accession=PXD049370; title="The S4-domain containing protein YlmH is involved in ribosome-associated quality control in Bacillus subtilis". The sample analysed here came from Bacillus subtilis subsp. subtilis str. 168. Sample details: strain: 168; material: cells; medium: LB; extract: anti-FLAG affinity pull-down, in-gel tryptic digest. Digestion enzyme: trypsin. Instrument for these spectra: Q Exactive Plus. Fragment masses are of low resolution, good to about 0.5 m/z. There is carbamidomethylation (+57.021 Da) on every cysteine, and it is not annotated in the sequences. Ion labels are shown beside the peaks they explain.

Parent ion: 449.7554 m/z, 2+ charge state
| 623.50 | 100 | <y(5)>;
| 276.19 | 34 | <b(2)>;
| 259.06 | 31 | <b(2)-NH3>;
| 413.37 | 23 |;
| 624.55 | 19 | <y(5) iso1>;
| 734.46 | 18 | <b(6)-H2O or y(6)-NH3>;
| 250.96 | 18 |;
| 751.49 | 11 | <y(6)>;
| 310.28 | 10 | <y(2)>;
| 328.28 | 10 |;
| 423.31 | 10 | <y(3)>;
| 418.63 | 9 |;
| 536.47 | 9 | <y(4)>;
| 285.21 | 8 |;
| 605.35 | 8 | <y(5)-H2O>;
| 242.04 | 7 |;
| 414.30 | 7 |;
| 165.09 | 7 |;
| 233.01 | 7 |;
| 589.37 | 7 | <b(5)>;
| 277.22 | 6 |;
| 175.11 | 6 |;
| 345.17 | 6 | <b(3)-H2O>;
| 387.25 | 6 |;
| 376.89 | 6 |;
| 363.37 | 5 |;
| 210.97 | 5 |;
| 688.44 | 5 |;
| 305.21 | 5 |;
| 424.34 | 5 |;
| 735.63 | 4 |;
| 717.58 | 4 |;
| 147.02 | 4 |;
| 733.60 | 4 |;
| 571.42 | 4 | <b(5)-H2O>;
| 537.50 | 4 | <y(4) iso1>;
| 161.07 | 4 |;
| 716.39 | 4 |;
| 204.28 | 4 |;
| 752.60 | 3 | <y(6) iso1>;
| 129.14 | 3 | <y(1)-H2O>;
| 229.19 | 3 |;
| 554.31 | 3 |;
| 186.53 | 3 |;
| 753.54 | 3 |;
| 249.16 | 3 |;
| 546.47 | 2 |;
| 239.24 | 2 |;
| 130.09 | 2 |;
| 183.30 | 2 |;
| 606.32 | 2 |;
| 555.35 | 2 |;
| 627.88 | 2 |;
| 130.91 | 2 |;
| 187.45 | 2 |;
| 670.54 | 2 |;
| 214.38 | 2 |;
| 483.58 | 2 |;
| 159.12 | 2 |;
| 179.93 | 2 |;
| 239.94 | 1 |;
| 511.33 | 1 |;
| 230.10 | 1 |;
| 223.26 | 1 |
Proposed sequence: FQSLLYK
Reliability: secure, 99%
Other contenders: none found
PTMs: none
Calculated monoisotopic mass: 897.4960 Da
Cleavages seen: 5 of 6
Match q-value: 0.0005
Protein's organism: Bacillus subtilis
Precursor neutral mass: 897.496 Da